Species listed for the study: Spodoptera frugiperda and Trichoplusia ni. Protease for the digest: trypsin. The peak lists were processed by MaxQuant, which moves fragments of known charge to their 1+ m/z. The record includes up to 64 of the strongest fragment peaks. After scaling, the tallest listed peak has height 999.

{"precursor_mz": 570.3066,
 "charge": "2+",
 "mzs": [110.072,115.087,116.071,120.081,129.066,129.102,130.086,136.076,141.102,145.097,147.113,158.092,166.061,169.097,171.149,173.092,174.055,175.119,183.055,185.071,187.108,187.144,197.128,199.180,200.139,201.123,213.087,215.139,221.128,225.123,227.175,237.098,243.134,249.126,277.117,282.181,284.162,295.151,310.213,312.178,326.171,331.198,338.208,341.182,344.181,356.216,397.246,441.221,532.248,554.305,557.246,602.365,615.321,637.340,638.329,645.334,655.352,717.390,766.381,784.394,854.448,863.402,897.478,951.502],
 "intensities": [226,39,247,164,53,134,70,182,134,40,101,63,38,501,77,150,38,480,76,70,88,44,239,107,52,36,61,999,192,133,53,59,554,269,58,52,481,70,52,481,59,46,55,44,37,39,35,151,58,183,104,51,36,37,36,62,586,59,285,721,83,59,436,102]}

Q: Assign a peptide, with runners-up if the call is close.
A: ELIETLEHR, probability 0.99

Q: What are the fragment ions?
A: immonium H = 110.07 | y1-17 = 158.09 | y1 = 175.12 | int LI-28 = 199.18 | a2 = 215.14 | b2-18 = 225.12 | int LI = 227.18 | b2 = 243.13 | y2-17 = 295.15 | y2 = 312.18 | int IET-18 = 326.17 | b3-18 = 338.21 | int IET = 344.18 | b3 = 356.22 | y3 = 441.22 | y4 = 554.31 | y5-18 = 637.34 | y5-17 = 638.33 | y5 = 655.35 | y6-18 = 766.38 | y6 = 784.39 | y7 = 897.48

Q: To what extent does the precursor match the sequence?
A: The m/z calculates to 570.3064, so the error is +0.4 ppm.

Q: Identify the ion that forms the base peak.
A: Identity of m/z 215.139: a2 - the first 2 residues (EL), charge 1+, minus CO.

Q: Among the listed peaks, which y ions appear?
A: y1, y2, y3, y4, y5, y6 and y7.